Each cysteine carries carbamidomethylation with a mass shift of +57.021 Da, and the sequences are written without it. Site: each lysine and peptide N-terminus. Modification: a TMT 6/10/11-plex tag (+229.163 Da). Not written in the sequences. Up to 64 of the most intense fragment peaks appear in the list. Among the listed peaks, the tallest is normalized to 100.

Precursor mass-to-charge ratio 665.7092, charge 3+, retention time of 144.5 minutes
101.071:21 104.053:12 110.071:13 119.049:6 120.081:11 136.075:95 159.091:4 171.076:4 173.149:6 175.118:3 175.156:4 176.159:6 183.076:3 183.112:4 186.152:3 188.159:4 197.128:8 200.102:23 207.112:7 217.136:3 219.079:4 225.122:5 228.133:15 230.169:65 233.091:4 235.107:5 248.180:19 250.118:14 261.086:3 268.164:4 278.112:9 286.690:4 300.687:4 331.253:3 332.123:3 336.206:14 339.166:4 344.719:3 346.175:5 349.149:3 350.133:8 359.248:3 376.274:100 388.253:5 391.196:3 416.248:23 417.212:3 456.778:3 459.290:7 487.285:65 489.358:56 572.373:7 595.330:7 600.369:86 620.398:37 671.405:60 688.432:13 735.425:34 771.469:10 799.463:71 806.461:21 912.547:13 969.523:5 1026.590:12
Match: WAIAQLNYADMLK (99%)
Modifications: only the fixed ones
Formula: C87[13C]8H149N19[15N]2O23S
Error: -0.4 ppm
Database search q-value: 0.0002
Protein's organism: Mus musculus
Residues the ladder does not order: none
Explained peaks:
376.274	y1
489.358	y2
620.398	y3
735.425	y4
806.461	y5
969.523	y6
416.248	b1
487.285	b2
600.369	b3
671.405	b4
799.463	b5
912.547	b6
1026.590	b7
359.248	y1-NH3
388.253	a1
459.290	a2
572.373	a3
771.469	a5
200.102	internal-AQ
207.112	internal-YA-CO
228.133	internal-LN
235.107	internal-YA
250.118	internal-NY-CO
278.112	internal-NY
349.149	internal-NYA
350.133	internal-YAD
391.196	internal-LNY
101.071	imm Q
104.053	imm M
136.075	imm Y
159.091	imm W
230.169	whole tag

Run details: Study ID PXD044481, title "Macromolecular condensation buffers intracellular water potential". Sample from Mus musculus. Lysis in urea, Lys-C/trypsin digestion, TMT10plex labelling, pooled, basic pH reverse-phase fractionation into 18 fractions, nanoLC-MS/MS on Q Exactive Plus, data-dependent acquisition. Conditions of this sample: material: primary lung fibroblasts; tmt channels: control, hypoosmotic, hyperosmotic, low temperature, high temperature (duplicates) mixed in one run. Protease used: trypsin. The experiment used HCD for fragmentation.